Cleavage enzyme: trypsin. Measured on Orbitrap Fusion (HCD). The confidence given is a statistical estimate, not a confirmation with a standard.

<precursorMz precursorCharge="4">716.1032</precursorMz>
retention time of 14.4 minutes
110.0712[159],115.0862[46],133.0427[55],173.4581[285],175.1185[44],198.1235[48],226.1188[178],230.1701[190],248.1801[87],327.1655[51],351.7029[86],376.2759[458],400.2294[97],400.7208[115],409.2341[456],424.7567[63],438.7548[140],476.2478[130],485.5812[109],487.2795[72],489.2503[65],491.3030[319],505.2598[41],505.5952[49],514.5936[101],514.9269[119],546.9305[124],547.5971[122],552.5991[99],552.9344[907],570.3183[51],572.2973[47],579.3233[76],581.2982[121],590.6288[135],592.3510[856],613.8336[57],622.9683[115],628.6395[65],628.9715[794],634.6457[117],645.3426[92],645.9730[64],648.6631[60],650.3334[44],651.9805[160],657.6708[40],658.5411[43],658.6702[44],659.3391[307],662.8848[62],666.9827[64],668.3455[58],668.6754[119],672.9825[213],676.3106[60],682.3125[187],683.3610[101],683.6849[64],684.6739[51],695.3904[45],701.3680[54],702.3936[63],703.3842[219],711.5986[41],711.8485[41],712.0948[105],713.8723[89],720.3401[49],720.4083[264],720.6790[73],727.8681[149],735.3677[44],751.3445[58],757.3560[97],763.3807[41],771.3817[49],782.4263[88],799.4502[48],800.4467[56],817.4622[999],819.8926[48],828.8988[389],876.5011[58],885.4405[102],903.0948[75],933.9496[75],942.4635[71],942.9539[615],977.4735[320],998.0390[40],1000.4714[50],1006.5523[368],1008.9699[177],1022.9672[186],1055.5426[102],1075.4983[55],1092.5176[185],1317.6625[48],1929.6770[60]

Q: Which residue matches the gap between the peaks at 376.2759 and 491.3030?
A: Measured gap 115.0271 versus residue mass 115.0269: a match to aspartate (D).

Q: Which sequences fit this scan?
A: [TMT6plex]-K[TMT6plex]EC[Carbamidomethyl]PPSC[Carbamidomethyl]HSDIDC[Carbamidomethyl]PQTDK[TMT6plex], probability 99%

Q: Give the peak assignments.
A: Imm-H = 110.07, Imm-C(cam) = 133.04, PQ-CO internal = 198.12, PQ internal = 226.12, cleaved tag = 230.17, PQT internal = 327.17, y4-H2O++ = 351.70, y1 = 376.28, y5-H2O++ = 400.23, y5-NH3++ = 400.72, y5++ = 409.23, b3++ = 438.75, b8+++ = 485.58, b4++ = 487.28, y6++ = 489.25, y2 = 491.30, b9+++ = 514.59, b9+++ isotope = 514.93, b10+++ = 552.93, b6-H2O++ = 570.32, b6++ = 579.32, b11+++ = 590.63, y3 = 592.35, b12+++ = 628.97, b7-H2O++ = 650.33, b7++ = 659.34, b13+++ = 682.31, y4-H2O = 702.39, y4-NH3 = 703.38, p-H2O++++ = 711.60, p-NH3++++ = 711.85, p-NH3++++ isotope = 712.09, y4 = 720.41, b8++ = 727.87, b15+++ = 757.36, b9++ = 771.38, y5-H2O = 799.45, y5 = 817.46, b10-H2O++ = 819.89, b10++ = 828.90, b3 = 876.50, b11++ = 885.44, b12-H2O++ = 933.95, b12++ = 942.95, b13++ = 1022.97, y7-NH3 = 1075.50, y7 = 1092.52, b7 = 1317.66

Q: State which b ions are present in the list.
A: b3, b4, b6, b7, b8, b9, b10, b11, b12, b13 and b15.

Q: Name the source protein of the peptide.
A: WAP four-disulfide core domain protein 8 (WFDC8, Q8IUA0), residues 163 to 180.

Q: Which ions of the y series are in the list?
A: y1, y2, y3, y4, y5, y6 and y7.

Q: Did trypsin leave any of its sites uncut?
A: Uncut after K1; total 1.